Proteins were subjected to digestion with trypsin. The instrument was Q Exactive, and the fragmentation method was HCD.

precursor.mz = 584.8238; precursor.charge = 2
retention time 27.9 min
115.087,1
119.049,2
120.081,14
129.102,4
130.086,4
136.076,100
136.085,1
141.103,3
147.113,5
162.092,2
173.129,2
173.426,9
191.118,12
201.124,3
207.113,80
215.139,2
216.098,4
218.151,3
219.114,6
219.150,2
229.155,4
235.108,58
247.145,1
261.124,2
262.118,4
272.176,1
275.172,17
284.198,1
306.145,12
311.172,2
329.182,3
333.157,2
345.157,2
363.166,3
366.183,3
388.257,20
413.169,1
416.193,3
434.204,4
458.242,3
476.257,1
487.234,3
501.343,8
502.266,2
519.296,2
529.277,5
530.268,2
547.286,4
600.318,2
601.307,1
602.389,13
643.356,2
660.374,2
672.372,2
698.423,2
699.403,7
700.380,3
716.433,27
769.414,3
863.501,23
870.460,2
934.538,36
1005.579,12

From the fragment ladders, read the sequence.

Precursor m/z = 584.8238, charge = 2+, neutral mass = 1167.633 Da.

Start at 19.018 (water plus a proton) and follow the y series from the C-terminus:
y1 147.113: +128.095 = K
y2 218.151: +71.038 = A
y3 275.172: +57.021 = G
y4 388.257: +113.085 = L/I
y5 501.343: +113.086 = L/I
y6 602.389: +101.046 = T
y7 716.433: +114.044 = N
y8 863.501: +147.068 = F
y9 934.538: +71.037 = A
y10 1005.579: +71.041 = A
How far from the last y ion to MH+? 163.06 = Y

b fragments, read from the N-terminus, starting with one proton (1.007):
b2 235.108: +234.101 = a gap that fits A + Y, or F + S, or H + P (order open)
b3 306.145: +71.037 = A

The peptide in the match is YAAFNTLLGAK, at 1167.629 Da by calculation. Note that the steps do not separate L from I.

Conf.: 99%
Annotation: {"immonium F": 120.081, "y1-H2O+": 129.102, "y1-NH3+": 130.086, "immonium Y": 136.076, "y1+": 147.113, "internal AF-CO": 191.118, "y2-NH3+": 201.124, "a2+": 207.113, "internal TL": 215.139, "internal NT": 216.098, "y2+": 218.151, "internal AF": 219.114, "b2+": 235.108, "internal FN": 262.118, "y3+": 275.172, "internal LLG": 284.198, "b3+": 306.145, "internal NTL-H2O": 311.172, "internal NTL": 329.182, "internal AFN": 333.157, "internal FNT-H2O": 345.157, "internal FNT": 363.166, "y4+": 388.257, "internal AFNT": 434.204, "y5+": 501.343, "y6+": 602.389, "y7-H2O+": 698.423, "y7-NH3+": 699.403, "y7+": 716.433, "y8+": 863.501, "y9+": 934.538, "y10+": 1005.579}